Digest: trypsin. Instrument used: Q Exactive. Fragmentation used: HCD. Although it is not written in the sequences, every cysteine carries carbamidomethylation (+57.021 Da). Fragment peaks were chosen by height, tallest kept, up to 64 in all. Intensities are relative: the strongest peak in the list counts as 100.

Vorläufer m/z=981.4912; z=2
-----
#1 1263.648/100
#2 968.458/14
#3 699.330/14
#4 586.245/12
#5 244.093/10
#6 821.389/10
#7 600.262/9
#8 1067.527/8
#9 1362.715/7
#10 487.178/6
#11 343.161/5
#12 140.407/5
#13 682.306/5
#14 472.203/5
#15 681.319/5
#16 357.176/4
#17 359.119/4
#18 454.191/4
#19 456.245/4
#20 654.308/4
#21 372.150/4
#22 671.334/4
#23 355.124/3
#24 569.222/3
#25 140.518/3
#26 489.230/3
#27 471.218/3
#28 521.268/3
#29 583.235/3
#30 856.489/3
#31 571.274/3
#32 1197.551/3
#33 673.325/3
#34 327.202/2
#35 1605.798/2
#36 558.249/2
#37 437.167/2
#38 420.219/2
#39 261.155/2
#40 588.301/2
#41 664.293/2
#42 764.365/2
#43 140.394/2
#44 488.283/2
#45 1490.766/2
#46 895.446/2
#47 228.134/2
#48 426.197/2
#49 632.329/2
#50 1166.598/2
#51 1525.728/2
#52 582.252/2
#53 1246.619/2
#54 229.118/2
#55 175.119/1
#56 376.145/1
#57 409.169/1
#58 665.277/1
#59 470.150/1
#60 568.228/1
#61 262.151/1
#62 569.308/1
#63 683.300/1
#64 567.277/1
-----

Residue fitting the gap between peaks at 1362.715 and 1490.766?
The gap comes to 128.051. The residue that fits is glutamine (Q), residue mass 128.059.

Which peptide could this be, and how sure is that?
IDQDQVPVVFGGWTSASR
Assignment confidence: almost certain

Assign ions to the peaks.
- y_1, 175.119
- y_2, 262.151
- y_4, 420.219
- y_5, 521.268
- y_7, 764.365
- y_8, 821.389
- y_9, 968.458
- y_10, 1067.527
- y_11, 1166.598
- y_12, 1263.648
- y_12^2, 632.329
- y_13, 1362.715
- y_14, 1490.766
- y_15, 1605.798
- b_2, 229.118
- b_3, 357.176
- b_4, 472.203
- b_5, 600.262
- b_6, 699.330
- b_8, 895.446
- y_12-17, 1246.619
- b_4-18, 454.191
- b_5-18, 582.252
- b_5-17, 583.235
- b_6-18, 681.319
- b_6-17, 682.306
- b_14-17, 1525.728
- a_6, 671.334
- internal QV, 228.134
- internal DQ, 244.093
- internal DQV, 343.161
- internal DQD, 359.119
- internal QDQ, 372.150
- internal QDQV, 471.218
- internal DQDQ, 487.178

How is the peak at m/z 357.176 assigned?
The annotation at m/z 357.176 is b_3, which stands for the first 3 residues (IDQ), charge 1+.